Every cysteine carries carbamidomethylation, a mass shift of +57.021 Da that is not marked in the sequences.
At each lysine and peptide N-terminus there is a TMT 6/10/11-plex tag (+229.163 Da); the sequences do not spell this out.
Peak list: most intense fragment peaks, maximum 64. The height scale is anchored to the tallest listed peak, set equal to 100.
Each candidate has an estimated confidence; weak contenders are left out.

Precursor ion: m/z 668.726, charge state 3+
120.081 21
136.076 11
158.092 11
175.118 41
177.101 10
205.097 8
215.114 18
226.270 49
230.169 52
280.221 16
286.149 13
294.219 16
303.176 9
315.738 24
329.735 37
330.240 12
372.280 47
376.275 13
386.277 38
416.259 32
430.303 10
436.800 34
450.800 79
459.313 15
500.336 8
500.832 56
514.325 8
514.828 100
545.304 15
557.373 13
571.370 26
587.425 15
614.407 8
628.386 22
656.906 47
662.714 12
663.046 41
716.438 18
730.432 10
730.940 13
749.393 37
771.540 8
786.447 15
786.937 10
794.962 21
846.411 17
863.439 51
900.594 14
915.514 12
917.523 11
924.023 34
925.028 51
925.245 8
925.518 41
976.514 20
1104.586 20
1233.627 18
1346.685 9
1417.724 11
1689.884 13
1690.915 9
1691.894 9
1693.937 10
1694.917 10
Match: KALEQLNGFELAGR
Confidence in the match: 0.99
Other possibilities: n/a
Modified residues: only the fixed ones
Molecular formula: C84[13C]8H152N22[15N]2O25
Calculated monoisotopic mass: 2003.1570 Da
Matched intensity: 62%
Bonds covered: 12 of 13
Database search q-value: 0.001
Source protein: RNA-binding protein 39 (RBM39, Q14498)
Neutral mass: 2003.156 Da
Residues whose order the peaks leave open: A12-G13
Matched peaks: 120.08 (immonium F), 158.09 (y1-17), 175.12 (y1), 177.10 (int. GF-28), 205.10 (int. GF), 215.11 (y2-17), 230.17 (cleaved tag), 286.15 (y3-17), 294.22 (b1^2), 303.18 (y3), 329.74 (b2^2), 386.28 (b3^2), 416.26 (y4), 450.80 (b4^2), 514.83 (b5^2), 545.30 (y5), 571.37 (b6^2), 587.43 (b1), 628.39 (b7^2), 656.91 (b8^2), 662.71 (precursor-18^3), 663.05 (precursor-17^3), 730.43 (b9^2), 749.39 (y7), 771.54 (b3), 786.45 (b10-17^2), 794.96 (b10^2), 846.41 (y8-17), 863.44 (y8), 900.59 (b4), 915.51 (b13^2), 976.51 (y9), 1104.59 (y10), 1233.63 (y11), 1346.69 (y12), 1417.72 (y13)

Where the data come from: Source organism: Homo sapiens. Recorded for this sample: strain: SaOS-2; material: osteosarcoma cells; tmt mix: MST4 overexpression and empty vector control, three replicates each. Protease for the digest: trypsin. Instrument = Orbitrap Fusion; fragmentation = HCD.